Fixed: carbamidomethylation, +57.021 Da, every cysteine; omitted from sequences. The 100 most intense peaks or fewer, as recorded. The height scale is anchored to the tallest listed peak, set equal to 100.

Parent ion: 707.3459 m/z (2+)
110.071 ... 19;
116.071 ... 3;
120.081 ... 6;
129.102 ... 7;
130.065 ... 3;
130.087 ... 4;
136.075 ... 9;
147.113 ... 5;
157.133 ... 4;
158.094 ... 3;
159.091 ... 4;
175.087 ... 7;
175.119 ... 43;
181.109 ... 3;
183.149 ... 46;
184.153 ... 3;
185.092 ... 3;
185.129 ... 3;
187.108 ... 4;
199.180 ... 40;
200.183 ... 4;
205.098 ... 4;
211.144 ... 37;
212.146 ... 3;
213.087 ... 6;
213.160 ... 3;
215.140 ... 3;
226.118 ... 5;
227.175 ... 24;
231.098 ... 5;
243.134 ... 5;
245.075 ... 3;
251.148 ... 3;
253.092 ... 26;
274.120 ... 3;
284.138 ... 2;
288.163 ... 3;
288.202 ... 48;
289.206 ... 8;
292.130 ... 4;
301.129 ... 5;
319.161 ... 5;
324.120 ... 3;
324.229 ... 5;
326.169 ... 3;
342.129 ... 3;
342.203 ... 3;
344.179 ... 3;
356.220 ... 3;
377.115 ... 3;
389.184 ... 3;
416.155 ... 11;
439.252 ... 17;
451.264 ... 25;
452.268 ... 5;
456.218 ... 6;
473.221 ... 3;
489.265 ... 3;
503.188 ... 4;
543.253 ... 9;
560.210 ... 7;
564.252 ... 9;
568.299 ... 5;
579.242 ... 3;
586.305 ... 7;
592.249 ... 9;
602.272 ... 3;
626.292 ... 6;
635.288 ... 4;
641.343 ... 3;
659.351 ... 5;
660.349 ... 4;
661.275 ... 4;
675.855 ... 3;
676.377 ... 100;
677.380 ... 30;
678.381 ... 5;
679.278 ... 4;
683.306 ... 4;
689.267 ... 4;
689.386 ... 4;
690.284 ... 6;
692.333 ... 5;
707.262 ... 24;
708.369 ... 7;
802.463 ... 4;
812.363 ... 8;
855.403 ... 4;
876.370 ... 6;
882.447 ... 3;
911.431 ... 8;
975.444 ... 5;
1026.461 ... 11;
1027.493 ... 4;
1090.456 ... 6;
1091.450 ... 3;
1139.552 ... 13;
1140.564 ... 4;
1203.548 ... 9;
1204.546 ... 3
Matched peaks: 147.113 is y1 | 319.161 is y3 | 456.218 is y4 | 543.253 is y5 | 690.284 is y6 | 876.370 is y7 | 975.444 is y8 | 1090.456 is y9 | 1203.548 is y10 | 602.272 is y10(2+) | 211.144 is b2 | 324.229 is b3 | 439.252 is b4 | 129.102 is y1-H2O | 130.087 is y1-NH3 | 626.292 is y6-CH4SO | 812.363 is y7-CH4SO | 911.431 is y8-CH4SO | 1026.461 is y9-CH4SO | 1139.552 is y10-CH4SO | 183.149 is a2 | 342.203 is int LLD | 110.071 is imm. H | 159.091 is imm. W | 184.153 is a2 13C | 212.146 is b2 13C | 1091.450 is y9 13C | 1140.564 is y10-CH4SO 13C | 1204.546 is y10 13C
Call: PLLDVWM[Oxidation]SHGDK, confident, 99%
Modified residues: oxidation on M7; Intensity explained: 29%; Bond coverage: 9 of 11; Residues whose order the peaks leave open: P1-L2, G10-D11

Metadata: The digesting enzyme was trypsin. The instrument was Q Exactive, and the fragmentation method was HCD.